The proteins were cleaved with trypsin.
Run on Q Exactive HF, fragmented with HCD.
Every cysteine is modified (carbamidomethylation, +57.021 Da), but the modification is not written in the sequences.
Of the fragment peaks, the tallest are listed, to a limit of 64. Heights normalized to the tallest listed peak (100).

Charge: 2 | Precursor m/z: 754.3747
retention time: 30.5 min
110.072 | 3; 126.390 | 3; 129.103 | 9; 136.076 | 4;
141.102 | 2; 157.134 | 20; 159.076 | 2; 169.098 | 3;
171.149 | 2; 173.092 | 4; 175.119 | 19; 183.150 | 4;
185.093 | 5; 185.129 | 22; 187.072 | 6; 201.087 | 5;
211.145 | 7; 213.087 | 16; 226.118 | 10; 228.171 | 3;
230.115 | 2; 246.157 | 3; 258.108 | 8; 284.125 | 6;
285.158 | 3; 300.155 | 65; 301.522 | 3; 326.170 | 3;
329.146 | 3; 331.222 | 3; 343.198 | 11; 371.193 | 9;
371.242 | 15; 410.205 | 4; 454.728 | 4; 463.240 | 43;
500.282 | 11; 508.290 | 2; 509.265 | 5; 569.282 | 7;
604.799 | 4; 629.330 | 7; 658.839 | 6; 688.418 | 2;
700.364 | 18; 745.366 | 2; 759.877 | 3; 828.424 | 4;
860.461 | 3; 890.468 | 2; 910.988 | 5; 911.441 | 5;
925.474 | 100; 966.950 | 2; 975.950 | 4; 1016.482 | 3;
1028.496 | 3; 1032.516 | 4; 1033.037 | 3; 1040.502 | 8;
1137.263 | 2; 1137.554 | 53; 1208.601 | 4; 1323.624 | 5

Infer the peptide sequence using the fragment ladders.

In neutral form, the 2+ precursor at m/z 754.3747 has a mass of 1506.735 Da.

y ions, from the C-terminus, starting at water plus a proton (19.018):
y1 175.119: +156.101 = R
y3 371.242: +196.123 = a gap (could be P + V, in either order)
y4 500.282: +129.040 = E
y5 629.330: +129.048 = E
y6 700.364: +71.034 = A
y7 828.424: +128.060 = Q
y8 925.474: +97.050 = P
y9 1040.502: +115.028 = D
y10 1137.554: +97.052 = P
y11 1208.601: +71.047 = A
y12 1323.624: +115.023 = D
How far from the last y ion to MH+? 184.12 = a gap (could be A + L/I, in either order)

The b ions, taken from the N-terminus, build up from a proton (1.007):
b2 185.129: +184.122 = a gap (could be A + L/I, in either order)
b3 300.155: +115.026 = D
b4 371.193: +71.038 = A

From these steps alone: [184.122]DAPDPQAEE[196.123]R.

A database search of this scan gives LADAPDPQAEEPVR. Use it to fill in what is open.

LA weighs 184.121, for the gap of 184.122.
PV weighs 196.121, for the gap of 196.123.
Total: 1506.731 Da calculated, 1506.735 Da from the precursor.

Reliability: 99%
Identified fragments: 141.102 = AP-28 internal; 157.134 = a2; 159.076 = AD-28 internal; 169.098 = AP internal; 173.092 = AE-28 internal; 175.119 = y1; 185.093 = PD-28 internal; 185.129 = b2; 187.072 = AD internal; 201.087 = AE internal; 213.087 = PD internal; 226.118 = PQ internal; 258.108 = ADA internal; 284.125 = DAP internal; 300.155 = b3; 326.170 = EPV internal; 329.146 = QAE internal; 343.198 = a4; 371.193 = b4; 371.242 = y3; 454.728 = y8-17(2+); 463.240 = y8(2+); 500.282 = y4; 569.282 = y10(2+); 604.799 = y11(2+); 629.330 = y5; 700.364 = y6; 745.366 = p-18(2+); 828.424 = y7; 925.474 = y8; 1040.502 = y9; 1137.554 = y10; 1208.601 = y11; 1323.624 = y12